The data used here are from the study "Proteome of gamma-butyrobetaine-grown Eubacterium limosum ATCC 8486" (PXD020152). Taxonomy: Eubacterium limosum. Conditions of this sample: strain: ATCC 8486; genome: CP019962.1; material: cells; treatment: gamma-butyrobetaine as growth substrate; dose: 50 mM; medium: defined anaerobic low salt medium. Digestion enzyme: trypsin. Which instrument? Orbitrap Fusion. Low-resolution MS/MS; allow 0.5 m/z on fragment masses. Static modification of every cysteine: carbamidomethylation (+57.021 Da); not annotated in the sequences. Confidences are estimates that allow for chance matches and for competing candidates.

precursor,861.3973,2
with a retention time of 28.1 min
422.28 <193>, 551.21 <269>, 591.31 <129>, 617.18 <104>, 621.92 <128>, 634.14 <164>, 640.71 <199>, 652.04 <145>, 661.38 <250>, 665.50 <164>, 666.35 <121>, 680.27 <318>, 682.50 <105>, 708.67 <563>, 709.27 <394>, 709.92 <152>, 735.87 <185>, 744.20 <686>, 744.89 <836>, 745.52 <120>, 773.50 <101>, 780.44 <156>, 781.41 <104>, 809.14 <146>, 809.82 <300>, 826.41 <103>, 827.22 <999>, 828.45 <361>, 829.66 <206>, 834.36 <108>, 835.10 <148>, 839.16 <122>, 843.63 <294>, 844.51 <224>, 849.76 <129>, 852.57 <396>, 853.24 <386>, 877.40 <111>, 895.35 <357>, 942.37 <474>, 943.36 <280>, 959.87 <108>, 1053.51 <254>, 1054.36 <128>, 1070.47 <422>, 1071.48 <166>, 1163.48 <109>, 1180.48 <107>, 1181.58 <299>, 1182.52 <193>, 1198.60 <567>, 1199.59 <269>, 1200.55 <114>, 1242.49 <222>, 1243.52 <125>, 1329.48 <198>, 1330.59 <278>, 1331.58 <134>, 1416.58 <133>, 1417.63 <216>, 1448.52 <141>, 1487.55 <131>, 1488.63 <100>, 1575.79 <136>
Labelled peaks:
422.28 → y(3) +FKK
551.21 → y(4) +E
680.27 → y(5) +E
827.22 → y(6) +F
942.37 → y(7) +D
1070.47 → y(8) +Q
1198.60 → y(9) +Q
1329.48 → y(10) +M
665.50 → y(10)(2+)
1416.58 → y(11) +S
708.67 → y(11)(2+)
1487.55 → y(12) +A
744.20 → y(12)(2+)
895.35 → b(8)
1180.48 → y(9)-H2O
634.14 → b(6)-H2O
852.57 → precursor-H2O(2+)
853.24 → precursor-NH3(2+)
943.36 → y(7) iso1
1071.48 → y(8) iso1
1199.59 → y(9) iso1
1488.63 → y(12) iso1
ID: YAASMQQDFEEFKK [firm]
Theoretical neutral mass: 1720.7767 Da | Precursor mass error: +2.0 ppm | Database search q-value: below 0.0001 | Source protein: Trigger factor (tig, A0ABT5UNS9) | Location: 385-398 | Protein's organism: Eubacterium limosum | Observed mass: 1720.780 Da